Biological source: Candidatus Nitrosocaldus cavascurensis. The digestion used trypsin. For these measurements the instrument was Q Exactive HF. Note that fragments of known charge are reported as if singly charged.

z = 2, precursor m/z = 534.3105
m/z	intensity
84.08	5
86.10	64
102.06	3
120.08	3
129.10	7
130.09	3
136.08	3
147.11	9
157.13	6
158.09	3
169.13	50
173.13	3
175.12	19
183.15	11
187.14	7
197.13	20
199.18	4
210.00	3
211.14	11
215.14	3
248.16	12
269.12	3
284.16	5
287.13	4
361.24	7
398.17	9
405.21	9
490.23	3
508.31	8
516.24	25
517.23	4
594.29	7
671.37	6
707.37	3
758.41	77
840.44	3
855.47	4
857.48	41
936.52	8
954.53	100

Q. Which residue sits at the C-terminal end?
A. Lysine, K.

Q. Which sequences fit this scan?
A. {"IPVSYFLTK": "near certain"}

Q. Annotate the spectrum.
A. 84.08 (imm(K-NH3)); 86.10 (imm(L/I)); 120.08 (imm(F)); 129.10 (y1-H2O); 130.09 (y1-NH3); 136.08 (imm(Y)); 147.11 (y1); 169.13 (int(PV-CO)); 183.15 (a2); 187.14 (int(LT-CO)); 197.13 (int(PV)); 211.14 (b2); 215.14 (int(LT)); 248.16 (y2); 284.16 (int(PVS)); 361.24 (y3); 398.17 (int(SYF)); 508.31 (y4); 594.29 (int(PVSYF)); 671.37 (y5); 707.37 (b6); 758.41 (y6); 840.44 (y7-NH3); 857.48 (y7); 936.52 (y8-H2O); 954.53 (y8)

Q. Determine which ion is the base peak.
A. The m/z 954.53 peak is y8, meaning the last 8 residues (PVSYFLTK), charge 1+.

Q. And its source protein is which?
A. Small-conductance mechanosensitive ion channel MscS (NCAV_1320, A0A2K5AS57), residues 41 to 49.